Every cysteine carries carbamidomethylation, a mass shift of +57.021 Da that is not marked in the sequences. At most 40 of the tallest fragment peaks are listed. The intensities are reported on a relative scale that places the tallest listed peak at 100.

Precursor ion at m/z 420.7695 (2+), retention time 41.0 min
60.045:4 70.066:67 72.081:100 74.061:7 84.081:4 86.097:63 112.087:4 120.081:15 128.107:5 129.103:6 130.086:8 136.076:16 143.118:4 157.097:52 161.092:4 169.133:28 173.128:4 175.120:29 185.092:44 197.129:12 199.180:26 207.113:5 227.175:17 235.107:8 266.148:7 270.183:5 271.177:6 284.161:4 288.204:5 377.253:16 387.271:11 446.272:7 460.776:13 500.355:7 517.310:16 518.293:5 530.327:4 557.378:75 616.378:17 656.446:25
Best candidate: SPVGLVLR, confident, 99%
Mods: none
Elemental formula: C38H69N11O10
Theoretical neutral mass: 839.5229 Da
Precursor error: +1.9 ppm
Explained intensity: 75%
Bonds covered: 7 of 7
Neutral mass: 839.524 Da
Order not fixed by the main ion series: none
Peak labels:
60.045 4 a1
70.066 67 P immonium
72.081 100 V immonium
74.061 7 unknown
84.081 4 unknown
86.097 63 L/I immonium
112.087 4 R-NH3 immonium
120.081 15 unknown
128.107 5 unknown
129.103 6 unknown
130.086 8 unknown
136.076 16 unknown
143.118 4 unknown
157.097 52 a2
161.092 4 unknown
169.133 28 internal-PV-CO
173.128 4 unknown
175.120 29 y1
185.092 44 b2
197.129 12 internal-PV
199.180 26 unknown
207.113 5 unknown
227.175 17 unknown
235.107 8 unknown
266.148 7 b3-H2O
270.183 5 internal-VGL
271.177 6 y2-NH3
284.161 4 b3
288.204 5 y2
377.253 16 y7++
387.271 11 y3
446.272 7 unknown
460.776 13 unknown
500.355 7 y4
517.310 16 unknown
518.293 5 unknown
530.327 4 unknown
557.378 75 y5
616.378 17 unknown
656.446 25 y6

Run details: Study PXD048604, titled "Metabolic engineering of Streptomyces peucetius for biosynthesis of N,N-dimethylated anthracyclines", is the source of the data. In terms of species, the sample is from Streptomyces peucetius subsp. caesius. Enzyme: trypsin. Instrument: Q Exactive HF; fragmentation: HCD.